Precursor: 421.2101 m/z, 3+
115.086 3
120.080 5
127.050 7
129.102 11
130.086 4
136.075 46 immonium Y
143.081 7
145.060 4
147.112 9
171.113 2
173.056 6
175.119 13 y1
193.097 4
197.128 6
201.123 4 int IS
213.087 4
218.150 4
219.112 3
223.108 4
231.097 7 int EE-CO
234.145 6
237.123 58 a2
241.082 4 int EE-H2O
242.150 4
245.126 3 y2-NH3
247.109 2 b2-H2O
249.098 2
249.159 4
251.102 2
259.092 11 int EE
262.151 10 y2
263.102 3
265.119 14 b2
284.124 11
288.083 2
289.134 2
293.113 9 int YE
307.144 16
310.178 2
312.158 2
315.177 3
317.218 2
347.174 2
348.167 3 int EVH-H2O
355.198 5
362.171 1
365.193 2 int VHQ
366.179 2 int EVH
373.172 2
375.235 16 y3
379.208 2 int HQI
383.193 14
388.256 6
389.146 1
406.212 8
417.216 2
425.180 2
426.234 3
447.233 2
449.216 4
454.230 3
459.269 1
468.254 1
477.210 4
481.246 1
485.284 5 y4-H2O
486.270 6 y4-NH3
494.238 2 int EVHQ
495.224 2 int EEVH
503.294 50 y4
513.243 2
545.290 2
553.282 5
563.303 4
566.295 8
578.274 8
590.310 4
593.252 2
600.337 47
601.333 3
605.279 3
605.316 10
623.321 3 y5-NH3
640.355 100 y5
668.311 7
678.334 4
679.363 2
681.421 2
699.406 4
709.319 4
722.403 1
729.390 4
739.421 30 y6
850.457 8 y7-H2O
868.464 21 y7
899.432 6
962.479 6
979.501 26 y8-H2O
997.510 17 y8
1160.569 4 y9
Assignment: TYEEVHQISR [99%]
Modified residues: none
Theoretical neutral mass: 1260.6099 Da
Bond coverage: 9 of 9
Order taken from the database: none
Likely co-fragmented peptide: AAVPDAVAK [z=2] - b2 = 143.081 | y1 = 147.112 | y2 = 218.150 | b3 = 242.150 | y3 = 317.218 | y4 = 388.256 | b5 = 454.230 | y6 = 600.337 | y7 = 699.406

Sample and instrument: Sample details: organism: Cuerna striata; material: spermatostyles (pooled from several males); extract: SDS-PAGE gel slice, in-gel tryptic digest; fraction: gel slice 2. Protein cleavage by trypsin. Data were collected on Orbitrap Fusion Lumos.